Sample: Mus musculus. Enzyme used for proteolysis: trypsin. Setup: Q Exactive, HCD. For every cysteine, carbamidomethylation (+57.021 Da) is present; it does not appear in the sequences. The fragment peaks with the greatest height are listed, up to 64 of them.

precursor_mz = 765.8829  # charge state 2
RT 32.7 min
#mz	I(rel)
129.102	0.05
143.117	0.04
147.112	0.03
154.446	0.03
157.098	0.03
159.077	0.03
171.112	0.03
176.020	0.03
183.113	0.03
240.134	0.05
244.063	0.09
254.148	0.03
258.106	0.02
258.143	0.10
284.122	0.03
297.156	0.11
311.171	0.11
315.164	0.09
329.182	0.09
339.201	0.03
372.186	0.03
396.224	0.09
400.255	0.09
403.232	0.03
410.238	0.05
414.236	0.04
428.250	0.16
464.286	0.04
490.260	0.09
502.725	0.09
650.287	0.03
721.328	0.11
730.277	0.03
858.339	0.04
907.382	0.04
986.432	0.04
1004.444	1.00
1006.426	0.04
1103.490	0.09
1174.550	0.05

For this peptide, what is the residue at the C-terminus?
Lysine, K.

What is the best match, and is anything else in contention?
VGLSAVPADACSGAQK [high]

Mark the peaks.
129.102 -> a2, 143.117 -> int. GL-28, 147.112 -> y1, 157.098 -> b2, 159.077 -> int. SA, 171.112 -> int. GL, 258.106 -> int. ADA, 258.143 -> y2-17, 284.122 -> int. PAD, 329.182 -> y3-17, 339.201 -> b4-18, 400.255 -> a5, 403.232 -> y4, 410.238 -> b5-18, 428.250 -> b5, 490.260 -> y5, 502.725 -> y10^2, 650.287 -> y6, 721.328 -> y7, 907.382 -> y9, 986.432 -> y10-18, 1004.444 -> y10, 1174.550 -> y12

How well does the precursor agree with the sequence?
m/z calculated: 765.8827. Resulting error: +0.3 ppm.

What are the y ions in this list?
y1, y4, y5, y6, y7, y9, y10 and y12.

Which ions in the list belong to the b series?
b2 and b5.